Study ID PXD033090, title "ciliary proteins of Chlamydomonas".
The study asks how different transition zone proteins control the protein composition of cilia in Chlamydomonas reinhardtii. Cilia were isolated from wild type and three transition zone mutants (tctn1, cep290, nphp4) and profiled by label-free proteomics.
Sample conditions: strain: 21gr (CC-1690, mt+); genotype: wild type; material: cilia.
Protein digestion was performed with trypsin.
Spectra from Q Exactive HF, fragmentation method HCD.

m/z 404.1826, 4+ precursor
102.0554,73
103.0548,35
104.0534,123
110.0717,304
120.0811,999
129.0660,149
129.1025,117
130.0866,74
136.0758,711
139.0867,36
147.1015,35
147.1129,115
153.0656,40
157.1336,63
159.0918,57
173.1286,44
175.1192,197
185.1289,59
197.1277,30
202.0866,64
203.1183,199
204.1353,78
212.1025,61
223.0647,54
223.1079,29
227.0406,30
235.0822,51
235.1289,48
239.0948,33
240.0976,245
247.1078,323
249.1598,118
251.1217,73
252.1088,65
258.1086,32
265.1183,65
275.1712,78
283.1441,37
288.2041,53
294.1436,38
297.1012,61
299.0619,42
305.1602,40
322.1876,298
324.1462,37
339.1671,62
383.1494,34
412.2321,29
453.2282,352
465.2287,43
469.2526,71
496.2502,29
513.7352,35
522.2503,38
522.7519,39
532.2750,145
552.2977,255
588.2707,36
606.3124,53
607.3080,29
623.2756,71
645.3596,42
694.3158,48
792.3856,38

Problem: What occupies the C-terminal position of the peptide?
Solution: Residue: lysine (K).

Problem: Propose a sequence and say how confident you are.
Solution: EYFMNHWHGHAGK 99%

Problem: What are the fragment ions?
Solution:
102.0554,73 a1
103.0548,35 none
104.0534,123 imm(M)
110.0717,304 imm(H)
120.0811,999 imm(F)
129.0660,149 internal AG
129.1025,117 y1-H2O
130.0866,74 y1-NH3
136.0758,711 imm(Y)
139.0867,36 none
147.1015,35 none
147.1129,115 y1
153.0656,40 none
157.1336,63 none
159.0918,57 imm(W)
173.1286,44 none
175.1192,197 none
185.1289,59 none
197.1277,30 none
202.0866,64 none
203.1183,199 none
204.1353,78 y2
212.1025,61 none
223.0647,54 none
223.1079,29 none
227.0406,30 none
235.0822,51 none
235.1289,48 y5++
239.0948,33 none
240.0976,245 none
247.1078,323 none
249.1598,118 none
251.1217,73 none
252.1088,65 internal NH
258.1086,32 none
265.1183,65 a2
275.1712,78 y3
283.1441,37 none
288.2041,53 none
294.1436,38 none
297.1012,61 none
299.0619,42 none
305.1602,40 none
322.1876,298 none
324.1462,37 internal HW
339.1671,62 none
383.1494,34 internal MNH
412.2321,29 y4
453.2282,352 none
465.2287,43 y8++
469.2526,71 y5
496.2502,29 none
513.7352,35 y9-NH3++
522.2503,38 y9++
522.7519,39 y9++ isotope
532.2750,145 none
552.2977,255 none
588.2707,36 none
606.3124,53 y6
607.3080,29 none
623.2756,71 none
645.3596,42 none
694.3158,48 none
792.3856,38 y7

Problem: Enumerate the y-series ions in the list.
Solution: y1, y2, y3, y4, y5, y6, y7, y8 and y9.

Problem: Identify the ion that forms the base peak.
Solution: The identity of the m/z 120.0811 peak is imm(F): the immonium ion of phenylalanine.

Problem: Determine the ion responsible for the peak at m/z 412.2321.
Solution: Peak at m/z 412.2321, assigned y4: the last 4 residues (HAGK), charge 1+.

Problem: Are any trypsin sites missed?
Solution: None present.